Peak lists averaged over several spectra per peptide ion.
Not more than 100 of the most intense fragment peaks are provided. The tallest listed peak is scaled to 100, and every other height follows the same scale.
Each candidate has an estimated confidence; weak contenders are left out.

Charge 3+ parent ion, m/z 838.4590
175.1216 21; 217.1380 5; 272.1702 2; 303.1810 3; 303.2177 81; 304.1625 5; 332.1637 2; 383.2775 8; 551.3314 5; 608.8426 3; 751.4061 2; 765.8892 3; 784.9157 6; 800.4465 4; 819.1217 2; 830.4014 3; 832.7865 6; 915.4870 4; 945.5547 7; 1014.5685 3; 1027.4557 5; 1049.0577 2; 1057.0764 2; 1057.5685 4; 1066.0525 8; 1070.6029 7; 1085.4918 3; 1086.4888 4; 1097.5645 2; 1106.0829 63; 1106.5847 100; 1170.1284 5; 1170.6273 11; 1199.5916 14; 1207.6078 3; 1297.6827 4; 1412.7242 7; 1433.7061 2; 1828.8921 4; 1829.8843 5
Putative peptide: IIRPSANYVGPEDRPFVALDKR - strong, 90%
Mods: none | Formula: C113H181N33O32 | Calculated monoisotopic mass: 2512.3550 Da
Marked peaks: y1 at 175.1216, y2 at 303.2177, y8 at 945.5547, y9²⁺ at 551.3314, y10²⁺ at 608.8426, y19²⁺ at 1066.0525, b3 at 383.2775, b9 at 1014.5685, b12 at 1297.6827, b13 at 1412.7242, b14²⁺ at 784.9157, b20²⁺ at 1106.0829, b21²⁺ at 1170.1284, b20-NH3²⁺ at 1097.5645, p-NH3³⁺ at 832.7865, b20²⁺ 13C at 1106.5847, b21²⁺ 13C at 1170.6273

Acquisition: Organism: Escherichia coli. Which fragmentation method? HCD.